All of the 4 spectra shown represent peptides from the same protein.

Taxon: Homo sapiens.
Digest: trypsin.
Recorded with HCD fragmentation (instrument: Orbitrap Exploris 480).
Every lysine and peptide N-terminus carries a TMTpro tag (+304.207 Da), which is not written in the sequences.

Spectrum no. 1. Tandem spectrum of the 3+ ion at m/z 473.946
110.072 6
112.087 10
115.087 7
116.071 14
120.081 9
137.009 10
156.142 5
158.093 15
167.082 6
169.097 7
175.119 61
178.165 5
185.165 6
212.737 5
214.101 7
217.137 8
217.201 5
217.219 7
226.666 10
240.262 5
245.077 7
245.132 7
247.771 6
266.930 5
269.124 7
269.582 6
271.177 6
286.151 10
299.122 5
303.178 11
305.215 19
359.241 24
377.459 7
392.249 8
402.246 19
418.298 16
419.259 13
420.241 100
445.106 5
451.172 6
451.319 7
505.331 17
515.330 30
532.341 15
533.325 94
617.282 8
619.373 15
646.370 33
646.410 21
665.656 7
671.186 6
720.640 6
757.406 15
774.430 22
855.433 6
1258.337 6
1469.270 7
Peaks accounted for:
175.119,y(1) +R
303.178,y(2) +Q
402.246,y(3) +V
515.330,y(4) +L
646.370,y(5) +M
774.430,y(6) +Q
420.241,b(1) +D
533.325,b(2) +L
646.410,b(3) +I
158.093,y(1)-NH3
286.151,y(2)-NH3
757.406,y(6)-NH3
392.249,a(1)
505.331,a(2)
217.137,internal-ML-CO
245.132,internal-ML
112.087,immonium R-NH3
305.215,cleaved tag
Rank 1: DLIQMLVQR
Match confidence: 0.99

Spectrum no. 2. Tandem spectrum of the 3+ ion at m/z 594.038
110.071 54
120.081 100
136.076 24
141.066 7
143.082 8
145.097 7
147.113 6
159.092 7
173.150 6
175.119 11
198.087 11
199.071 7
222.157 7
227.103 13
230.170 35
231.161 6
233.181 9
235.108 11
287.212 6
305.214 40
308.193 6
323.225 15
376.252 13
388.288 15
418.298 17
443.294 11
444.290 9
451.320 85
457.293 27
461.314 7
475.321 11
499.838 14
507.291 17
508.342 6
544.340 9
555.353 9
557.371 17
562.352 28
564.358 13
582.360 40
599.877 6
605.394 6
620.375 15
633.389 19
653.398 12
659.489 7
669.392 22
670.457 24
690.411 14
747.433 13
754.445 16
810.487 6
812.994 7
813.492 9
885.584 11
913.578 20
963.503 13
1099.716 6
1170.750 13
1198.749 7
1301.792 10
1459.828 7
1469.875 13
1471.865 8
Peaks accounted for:
451.320,y(1) +K
582.360,y(2) +M
653.398,y(3) +A
754.445,y(4) +T
461.314,b(1) +R
231.161,b(1)++
913.578,b(5)
457.293,b(5)++
564.358,b(7)++ +IT
1198.749,b(8) +A
599.877,b(8)++
1301.792,y(9)-H2O
557.371,b(2)-NH3
670.457,b(3)-NH3
555.353,b(7)-H2O++
659.489,a(3)
885.584,a(5)
1170.750,a(8)
305.214,cleaved tag
Rank 1: RIIPEITAMK
Match confidence: 0.99

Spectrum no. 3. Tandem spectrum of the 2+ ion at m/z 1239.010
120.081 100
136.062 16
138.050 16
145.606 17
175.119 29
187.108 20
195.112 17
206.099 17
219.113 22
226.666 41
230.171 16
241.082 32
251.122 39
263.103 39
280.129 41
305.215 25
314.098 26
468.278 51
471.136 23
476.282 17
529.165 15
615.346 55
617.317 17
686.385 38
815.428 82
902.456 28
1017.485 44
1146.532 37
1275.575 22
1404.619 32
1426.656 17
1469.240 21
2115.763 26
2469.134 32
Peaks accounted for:
280.129,y(2) +FN
468.278,b(1) +Y
615.346,b(2) +F
686.385,b(3) +A
815.428,b(4) +E
902.456,b(5) +S
1017.485,b(6) +D
1146.532,b(7) +E
1275.575,b(8) +E
1404.619,b(9) +E
263.103,y(2)-NH3
219.113,internal-FA
120.081,immonium F
305.215,cleaved tag
Rank 1: YFAESDEEEDDVDFAMFN
Match confidence: 0.99

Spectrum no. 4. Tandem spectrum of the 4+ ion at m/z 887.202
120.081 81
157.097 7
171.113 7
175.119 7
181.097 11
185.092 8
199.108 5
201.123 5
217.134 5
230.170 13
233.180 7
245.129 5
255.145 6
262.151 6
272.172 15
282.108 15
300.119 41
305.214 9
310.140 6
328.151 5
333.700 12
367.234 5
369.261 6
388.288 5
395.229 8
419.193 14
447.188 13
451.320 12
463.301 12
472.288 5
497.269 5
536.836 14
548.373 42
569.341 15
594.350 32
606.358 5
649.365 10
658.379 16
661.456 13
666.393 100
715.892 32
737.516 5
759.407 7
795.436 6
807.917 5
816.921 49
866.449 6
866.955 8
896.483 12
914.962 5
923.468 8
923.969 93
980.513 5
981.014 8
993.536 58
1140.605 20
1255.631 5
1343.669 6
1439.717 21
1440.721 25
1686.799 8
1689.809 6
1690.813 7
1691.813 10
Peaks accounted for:
175.119,y(1) +R
272.172,y(2) +P
472.288,y(4) +SL
569.341,y(5) +P
666.393,y(6) +P
333.700,y(6)++
795.436,y(7) +E
896.483,y(8) +T
993.536,y(9) +P
497.269,y(9)++
1140.605,y(10) +F
1255.631,y(11) +D
1439.717,y(13) +PS
737.516,b(1) +K
369.261,b(1)++
463.301,b(3)++ +TS
536.836,b(4)++ +F
594.350,b(5)++ +D
658.379,b(6)++ +Q
715.892,b(7)++ +D
759.407,b(8)++ +S
816.921,b(9)++ +D
866.449,b(10)++ +V
923.969,b(11)++ +D
980.513,b(12)++ +I
255.145,y(2)-NH3
649.365,y(6)-NH3
807.917,b(9)-H2O++
914.962,b(11)-H2O++
157.097,internal-PS-CO
171.113,internal-PT-CO
181.097,internal-PT-H2O
185.092,internal-PS
199.108,internal-PT
201.123,internal-SL
217.134,internal-FP-CO
245.129,internal-FP
282.108,internal-PSD-H2O
300.119,internal-PSD
310.140,internal-PTE-H2O
328.151,internal-PTE
395.229,internal-PPSL
447.188,internal-FPSD
120.081,immonium F
305.214,cleaved tag
866.955,b(10)++ isotope
981.014,b(12)++ isotope
1440.721,y(13) isotope
Rank 1: KTSFDQDSDVDIFPSDFPTEPPSLPR
Match confidence: 0.99

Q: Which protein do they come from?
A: DNA topoisomerase 2-beta (TOP2B, Q02880).